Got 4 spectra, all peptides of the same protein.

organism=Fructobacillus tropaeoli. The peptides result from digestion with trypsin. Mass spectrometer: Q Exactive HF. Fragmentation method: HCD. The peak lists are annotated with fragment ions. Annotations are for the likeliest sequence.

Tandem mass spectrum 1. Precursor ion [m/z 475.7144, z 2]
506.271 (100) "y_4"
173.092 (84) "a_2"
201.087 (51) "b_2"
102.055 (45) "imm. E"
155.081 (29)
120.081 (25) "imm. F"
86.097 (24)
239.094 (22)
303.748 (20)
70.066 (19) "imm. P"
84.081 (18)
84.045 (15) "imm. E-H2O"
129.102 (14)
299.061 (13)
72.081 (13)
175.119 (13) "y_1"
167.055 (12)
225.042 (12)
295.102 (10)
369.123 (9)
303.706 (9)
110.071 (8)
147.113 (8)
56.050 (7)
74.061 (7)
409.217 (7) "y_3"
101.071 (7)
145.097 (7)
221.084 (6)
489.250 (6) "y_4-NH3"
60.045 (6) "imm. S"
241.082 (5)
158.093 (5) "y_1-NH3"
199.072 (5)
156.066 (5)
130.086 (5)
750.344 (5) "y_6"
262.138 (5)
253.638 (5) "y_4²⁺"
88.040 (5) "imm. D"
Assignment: AEEDPSFR (high)

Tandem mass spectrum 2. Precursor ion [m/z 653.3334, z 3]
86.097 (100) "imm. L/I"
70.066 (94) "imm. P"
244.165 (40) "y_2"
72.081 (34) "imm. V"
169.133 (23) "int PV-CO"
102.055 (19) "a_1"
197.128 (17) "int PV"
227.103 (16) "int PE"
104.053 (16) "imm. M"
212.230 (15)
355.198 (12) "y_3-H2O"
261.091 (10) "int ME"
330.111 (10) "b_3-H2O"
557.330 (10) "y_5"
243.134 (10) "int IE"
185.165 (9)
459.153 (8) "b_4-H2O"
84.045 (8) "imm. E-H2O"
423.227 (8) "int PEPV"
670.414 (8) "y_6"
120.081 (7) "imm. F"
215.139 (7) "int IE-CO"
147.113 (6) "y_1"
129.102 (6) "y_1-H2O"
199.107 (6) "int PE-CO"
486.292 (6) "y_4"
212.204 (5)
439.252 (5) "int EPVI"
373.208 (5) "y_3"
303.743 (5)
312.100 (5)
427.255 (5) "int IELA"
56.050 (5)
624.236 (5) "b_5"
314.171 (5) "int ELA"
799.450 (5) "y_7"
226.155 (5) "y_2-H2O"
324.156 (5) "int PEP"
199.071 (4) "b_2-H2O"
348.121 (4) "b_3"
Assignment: ESMEFPEPVIELAIEPK (very high)

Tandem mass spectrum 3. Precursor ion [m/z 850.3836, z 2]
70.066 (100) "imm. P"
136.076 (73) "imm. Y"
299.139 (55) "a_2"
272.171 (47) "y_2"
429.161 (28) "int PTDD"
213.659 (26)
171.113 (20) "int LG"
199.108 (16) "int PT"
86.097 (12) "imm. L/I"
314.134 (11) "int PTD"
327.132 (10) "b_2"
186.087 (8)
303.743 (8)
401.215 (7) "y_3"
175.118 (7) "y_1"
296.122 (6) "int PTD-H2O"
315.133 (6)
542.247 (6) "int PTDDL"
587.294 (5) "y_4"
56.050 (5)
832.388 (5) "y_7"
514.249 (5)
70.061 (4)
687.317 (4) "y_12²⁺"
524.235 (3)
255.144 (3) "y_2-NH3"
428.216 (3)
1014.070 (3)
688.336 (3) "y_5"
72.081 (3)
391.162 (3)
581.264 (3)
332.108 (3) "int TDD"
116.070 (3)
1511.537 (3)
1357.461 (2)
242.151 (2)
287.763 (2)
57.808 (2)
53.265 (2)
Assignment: YYPTDDLGSTWEPR (very high)

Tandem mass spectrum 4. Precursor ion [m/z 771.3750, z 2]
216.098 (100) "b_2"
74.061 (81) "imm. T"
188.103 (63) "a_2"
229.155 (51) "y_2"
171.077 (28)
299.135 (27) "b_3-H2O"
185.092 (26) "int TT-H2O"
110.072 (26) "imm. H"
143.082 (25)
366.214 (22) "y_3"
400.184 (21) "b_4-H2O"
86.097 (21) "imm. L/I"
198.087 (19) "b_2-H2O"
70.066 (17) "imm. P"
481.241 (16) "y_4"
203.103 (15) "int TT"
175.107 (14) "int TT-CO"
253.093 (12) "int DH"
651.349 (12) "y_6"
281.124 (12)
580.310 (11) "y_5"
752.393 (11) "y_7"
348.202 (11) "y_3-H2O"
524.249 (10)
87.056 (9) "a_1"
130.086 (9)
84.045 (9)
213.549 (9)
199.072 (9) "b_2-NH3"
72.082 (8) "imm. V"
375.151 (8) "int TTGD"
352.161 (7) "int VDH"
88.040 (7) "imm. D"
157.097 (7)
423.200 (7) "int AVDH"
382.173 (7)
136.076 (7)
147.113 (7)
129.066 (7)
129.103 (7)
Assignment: NTTTGDSLTAVDHPL (very high)

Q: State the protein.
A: Elongation factor G (fusA, A0A3F3HA15).

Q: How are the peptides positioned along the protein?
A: YYPTDDLGSTWEPR (194-207), NTTTGDSLTAVDHPL (391-405), ESMEFPEPVIELAIEPK (408-424), AEEDPSFR (440-447).

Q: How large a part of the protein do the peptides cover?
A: Sequence coverage is 8% (54 of 703 residues).